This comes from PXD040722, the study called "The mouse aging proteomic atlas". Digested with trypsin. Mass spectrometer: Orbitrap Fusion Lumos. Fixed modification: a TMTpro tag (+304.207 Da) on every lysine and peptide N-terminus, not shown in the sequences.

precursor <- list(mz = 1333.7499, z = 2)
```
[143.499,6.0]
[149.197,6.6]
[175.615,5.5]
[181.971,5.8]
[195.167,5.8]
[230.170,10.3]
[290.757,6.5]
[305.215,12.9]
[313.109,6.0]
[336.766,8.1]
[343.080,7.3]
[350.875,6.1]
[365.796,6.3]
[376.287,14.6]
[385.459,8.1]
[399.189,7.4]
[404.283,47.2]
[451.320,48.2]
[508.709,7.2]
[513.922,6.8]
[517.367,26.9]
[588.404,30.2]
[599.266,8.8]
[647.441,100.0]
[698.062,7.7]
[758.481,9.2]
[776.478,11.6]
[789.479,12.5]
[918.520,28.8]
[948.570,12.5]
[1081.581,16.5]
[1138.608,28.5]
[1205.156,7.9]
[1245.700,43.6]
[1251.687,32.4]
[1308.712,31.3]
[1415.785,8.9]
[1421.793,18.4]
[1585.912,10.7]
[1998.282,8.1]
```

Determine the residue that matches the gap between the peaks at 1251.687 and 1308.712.
Measured gap 57.025 versus residue mass 57.021: a match to glycine (G).

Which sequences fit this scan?
VLASNEYGIGLPAETAEPVK (high)

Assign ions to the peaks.
305.215 [cleaved tag], 376.287 [a1+], 399.189 [int PAET], 404.283 [b1+], 451.320 [y1+], 517.367 [b2+], 588.404 [b3+], 599.266 [int PAETAE], 647.441 [y3+], 776.478 [y4+], 789.479 [b5+], 918.520 [b6+], 948.570 [y6+], 1081.581 [b7+], 1138.608 [b8+], 1245.700 [y9+], 1251.687 [b9+], 1308.712 [b10+], 1421.793 [b11+], 1585.912 [y13+]

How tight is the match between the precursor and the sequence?
The calculated m/z is 1333.7485, so the error is +1.1 ppm.

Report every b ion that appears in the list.
b1, b2, b3, b5, b6, b7, b8, b9, b10 and b11.

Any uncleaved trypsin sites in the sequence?
No missed cleavages.

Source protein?
Titin (Ttn, A2ASS6), residues 27061 to 27080.